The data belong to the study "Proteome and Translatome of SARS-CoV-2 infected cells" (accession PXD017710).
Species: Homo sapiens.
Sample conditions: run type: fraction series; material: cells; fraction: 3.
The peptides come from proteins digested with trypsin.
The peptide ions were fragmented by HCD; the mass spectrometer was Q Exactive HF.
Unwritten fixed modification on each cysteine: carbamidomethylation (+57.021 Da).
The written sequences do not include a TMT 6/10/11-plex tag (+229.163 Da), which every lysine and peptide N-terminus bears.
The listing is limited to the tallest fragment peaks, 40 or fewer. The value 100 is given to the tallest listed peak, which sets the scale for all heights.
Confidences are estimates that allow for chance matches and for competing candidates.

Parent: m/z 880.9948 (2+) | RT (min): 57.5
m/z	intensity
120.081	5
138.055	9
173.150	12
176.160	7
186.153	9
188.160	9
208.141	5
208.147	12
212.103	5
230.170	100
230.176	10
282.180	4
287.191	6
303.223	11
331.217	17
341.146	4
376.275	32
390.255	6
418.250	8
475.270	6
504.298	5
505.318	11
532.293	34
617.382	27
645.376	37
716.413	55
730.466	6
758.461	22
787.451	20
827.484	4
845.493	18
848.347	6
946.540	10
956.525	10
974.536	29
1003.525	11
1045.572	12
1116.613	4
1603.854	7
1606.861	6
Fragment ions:
212.103  int(PN)
230.170  whole tag
303.223  a1
331.217  b1
341.146  int(PNE)
376.275  y1
390.255  a2
418.250  b2
475.270  b3
504.298  a4
505.318  y2
532.293  b4
617.382  a5
645.376  b5
716.413  y4
730.466  a6
758.461  b6
787.451  y5
827.484  b7-H2O
845.493  b7
946.540  a8
956.525  b8-H2O
974.536  b8
1003.525  y7
1045.572  b9
1116.613  y8
Ranked matches:
#1 TSGGLLSEAPNEK | 99%
PTMs: only the fixed ones
Molecular formula: C70[13C]8H131N17[15N]2O26
Theoretical neutral mass: 1759.9722 Da
Source protein: Ribosome biogenesis protein NOP53 (NOP53, Q9NZM5)
Precursor neutral mass: 1759.975 Da